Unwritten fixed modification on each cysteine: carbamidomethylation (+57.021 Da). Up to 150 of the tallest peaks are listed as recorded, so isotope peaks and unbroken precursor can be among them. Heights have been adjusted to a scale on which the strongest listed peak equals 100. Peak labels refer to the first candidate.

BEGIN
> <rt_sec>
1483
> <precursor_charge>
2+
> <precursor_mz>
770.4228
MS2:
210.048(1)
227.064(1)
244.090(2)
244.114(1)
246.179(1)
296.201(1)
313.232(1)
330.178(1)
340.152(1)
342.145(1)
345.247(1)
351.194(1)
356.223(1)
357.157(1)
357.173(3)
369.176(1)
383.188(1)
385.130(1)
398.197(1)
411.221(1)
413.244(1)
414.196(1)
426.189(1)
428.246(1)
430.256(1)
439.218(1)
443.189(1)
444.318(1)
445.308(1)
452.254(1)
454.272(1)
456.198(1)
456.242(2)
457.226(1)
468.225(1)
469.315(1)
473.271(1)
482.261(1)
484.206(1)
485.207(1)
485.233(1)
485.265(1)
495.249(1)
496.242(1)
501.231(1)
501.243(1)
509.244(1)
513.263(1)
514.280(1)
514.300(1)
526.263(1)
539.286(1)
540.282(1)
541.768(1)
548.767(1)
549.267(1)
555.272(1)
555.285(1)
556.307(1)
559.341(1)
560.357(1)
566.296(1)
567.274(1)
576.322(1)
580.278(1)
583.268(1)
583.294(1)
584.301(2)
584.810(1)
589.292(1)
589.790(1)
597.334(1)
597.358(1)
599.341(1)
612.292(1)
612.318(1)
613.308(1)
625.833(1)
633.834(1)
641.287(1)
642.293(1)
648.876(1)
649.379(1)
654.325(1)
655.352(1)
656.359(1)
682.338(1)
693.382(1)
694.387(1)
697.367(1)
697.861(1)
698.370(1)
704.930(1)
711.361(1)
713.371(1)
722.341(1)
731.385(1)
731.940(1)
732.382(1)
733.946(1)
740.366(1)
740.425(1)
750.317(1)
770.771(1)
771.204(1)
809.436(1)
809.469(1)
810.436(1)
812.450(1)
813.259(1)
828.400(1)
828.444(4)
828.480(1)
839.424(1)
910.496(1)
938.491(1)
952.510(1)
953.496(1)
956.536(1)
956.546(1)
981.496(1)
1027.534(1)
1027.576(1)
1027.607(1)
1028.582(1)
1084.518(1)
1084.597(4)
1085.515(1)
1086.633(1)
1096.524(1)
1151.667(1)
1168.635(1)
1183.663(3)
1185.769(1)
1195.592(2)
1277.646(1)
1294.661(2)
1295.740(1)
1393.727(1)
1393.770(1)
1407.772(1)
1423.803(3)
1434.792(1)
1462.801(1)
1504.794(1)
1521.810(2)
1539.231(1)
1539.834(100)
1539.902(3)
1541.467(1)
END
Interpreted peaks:
  1539.83 precursor
  828.44 y8
  1084.60 y11
  1183.66 y12
  357.17 b3
  1294.66 b13
  1195.59 b12
  456.24 b4
  244.09 b2
  584.30 b6
  956.54 y9
  1096.52 b11
  649.38 y13++ isotope
  559.34 y5
  648.88 y13++
  981.50 b10
  1027.58 y10
  444.32 y4
  345.25 y3
  513.26 b5
  246.18 y2
  548.77 b11++
  1028.58 y10 isotope
  1407.77 y14-NH3
  567.27 b6-NH3
  1393.73 b14
  566.30 b6-H2O
  549.27 b11++ isotope
  556.31 a6
  589.29 b12-H2O++
  496.24 b5-NH3
  428.25 a4
  227.06 b2-NH3
  731.39 y7
  439.22 b4-NH3
  732.38 y7 isotope
  697.37 b14++
  953.50 a10
  495.25 b5-H2O
  589.79 b12-H2O++ isotope
  340.15 b3-NH3
  1277.65 b13-NH3
Proposed peptide: DQLVGAKPGDDVVVK - 0.99
PTMs: none | Chemical formula: C67H114N18O23 | Precursor error: +0.4 ppm | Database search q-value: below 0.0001 | Neutral mass: 1538.831 Da | Termini: one end was not made by the enzyme | Stretches of unproven order: D1-Q2, G9-D10

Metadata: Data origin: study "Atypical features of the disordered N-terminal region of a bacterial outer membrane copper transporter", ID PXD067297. The sample was obtained from Caulobacter vibrioides NA1000. Conditions of this sample: strain: NA1000; medium: PYE. Digestion was done with trypsin. Note that the instrument was timsTOF Pro.